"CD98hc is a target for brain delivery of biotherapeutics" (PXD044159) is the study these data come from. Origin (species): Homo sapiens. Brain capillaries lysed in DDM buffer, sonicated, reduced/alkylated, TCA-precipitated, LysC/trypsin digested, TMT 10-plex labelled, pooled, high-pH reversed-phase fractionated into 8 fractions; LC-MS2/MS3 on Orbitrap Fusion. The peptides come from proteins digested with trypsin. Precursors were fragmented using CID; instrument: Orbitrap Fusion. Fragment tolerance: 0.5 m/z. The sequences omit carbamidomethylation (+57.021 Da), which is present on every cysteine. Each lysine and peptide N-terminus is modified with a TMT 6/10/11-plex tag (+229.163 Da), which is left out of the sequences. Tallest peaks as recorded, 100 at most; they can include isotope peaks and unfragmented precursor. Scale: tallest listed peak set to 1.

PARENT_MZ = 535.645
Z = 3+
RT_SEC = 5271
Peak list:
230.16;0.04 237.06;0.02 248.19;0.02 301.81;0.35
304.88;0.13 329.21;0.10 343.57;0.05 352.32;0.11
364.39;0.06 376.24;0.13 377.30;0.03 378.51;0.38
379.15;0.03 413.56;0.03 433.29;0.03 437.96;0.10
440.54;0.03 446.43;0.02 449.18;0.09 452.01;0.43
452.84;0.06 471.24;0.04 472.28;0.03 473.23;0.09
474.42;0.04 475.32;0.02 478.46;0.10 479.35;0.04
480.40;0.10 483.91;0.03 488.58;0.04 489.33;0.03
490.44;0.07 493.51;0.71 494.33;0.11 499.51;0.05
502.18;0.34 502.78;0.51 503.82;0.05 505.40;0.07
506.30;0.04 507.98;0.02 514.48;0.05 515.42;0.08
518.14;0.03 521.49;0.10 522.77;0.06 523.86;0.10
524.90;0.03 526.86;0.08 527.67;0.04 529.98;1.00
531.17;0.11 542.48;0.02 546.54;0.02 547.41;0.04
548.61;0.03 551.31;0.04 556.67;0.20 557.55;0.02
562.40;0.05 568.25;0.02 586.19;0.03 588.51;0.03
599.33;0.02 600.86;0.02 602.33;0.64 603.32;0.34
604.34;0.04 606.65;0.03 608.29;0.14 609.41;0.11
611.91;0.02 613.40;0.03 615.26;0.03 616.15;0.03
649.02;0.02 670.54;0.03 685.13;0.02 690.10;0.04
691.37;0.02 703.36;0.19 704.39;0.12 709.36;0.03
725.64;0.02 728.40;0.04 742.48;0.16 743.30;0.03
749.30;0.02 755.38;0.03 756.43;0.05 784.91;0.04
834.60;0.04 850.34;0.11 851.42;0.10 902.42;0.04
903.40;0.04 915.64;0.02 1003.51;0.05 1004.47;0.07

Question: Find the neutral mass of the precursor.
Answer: Neutral mass = 3 × (m/z − 1.00728) = 1603.913 Da.

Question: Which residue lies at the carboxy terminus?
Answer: Lysine, written K.

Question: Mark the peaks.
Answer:
ion	m/z
y1	376.24
y3	602.33
y3++	301.81
y4	703.36
y4++	352.32
y5	850.34
b2	471.24
b3	608.29
b3++	304.88
b4	755.38
b4++	378.51
b5	902.42
b5++	452.01
b6	1003.51
b6++	502.78
b6-H2O++	493.51
parent-H2O+++	529.98
y1 13C	377.30

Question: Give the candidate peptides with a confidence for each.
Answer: LQHFFTPEK (very high)

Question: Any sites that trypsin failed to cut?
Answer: No missed sites.

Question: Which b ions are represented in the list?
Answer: b2, b3, b4, b5 and b6.

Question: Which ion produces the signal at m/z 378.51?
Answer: m/z: 378.51 | Ion: b4++ | Description: the first 4 residues (LQHF), charge 2+

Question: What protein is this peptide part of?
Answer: Rho guanine nucleotide exchange factor 10 (ARHGEF10, O15013), residues 1014 to 1022.